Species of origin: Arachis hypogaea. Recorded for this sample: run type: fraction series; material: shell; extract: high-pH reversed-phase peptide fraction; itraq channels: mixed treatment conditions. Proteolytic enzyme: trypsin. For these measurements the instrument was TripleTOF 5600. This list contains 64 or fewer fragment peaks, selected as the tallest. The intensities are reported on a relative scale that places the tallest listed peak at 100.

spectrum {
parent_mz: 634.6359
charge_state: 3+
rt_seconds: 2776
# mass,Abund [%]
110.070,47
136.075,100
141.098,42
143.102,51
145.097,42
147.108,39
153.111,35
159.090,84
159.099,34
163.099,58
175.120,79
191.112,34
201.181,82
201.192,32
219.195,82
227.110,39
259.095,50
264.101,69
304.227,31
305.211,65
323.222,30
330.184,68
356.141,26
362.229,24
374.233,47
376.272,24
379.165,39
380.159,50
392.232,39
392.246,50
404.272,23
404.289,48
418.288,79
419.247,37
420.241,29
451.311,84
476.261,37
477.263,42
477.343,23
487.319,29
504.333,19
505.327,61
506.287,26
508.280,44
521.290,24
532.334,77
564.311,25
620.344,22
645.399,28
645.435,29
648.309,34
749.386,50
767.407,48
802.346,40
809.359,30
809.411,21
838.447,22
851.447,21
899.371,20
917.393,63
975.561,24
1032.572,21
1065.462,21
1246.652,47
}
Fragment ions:
ion	m/z
imm(Y)	136.075
imm(W)	159.090
y1	175.120
tag ion	305.211
b2	506.287
y4	508.280
b4	749.386
y9-NH3	1065.462
Sequence: (+304.21)-NSWGASWGEDGYIR (prob. 0.90)
Mods: an iTRAQ 8-plex tag on the N-terminus; Elemental formula: C78[13C]7H120N23[15N]O26; Calculated monoisotopic mass: 1900.9011 Da; Intensity explained: 17%; Bond coverage: 4 of 13; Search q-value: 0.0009; Measured neutral mass: 1900.886 Da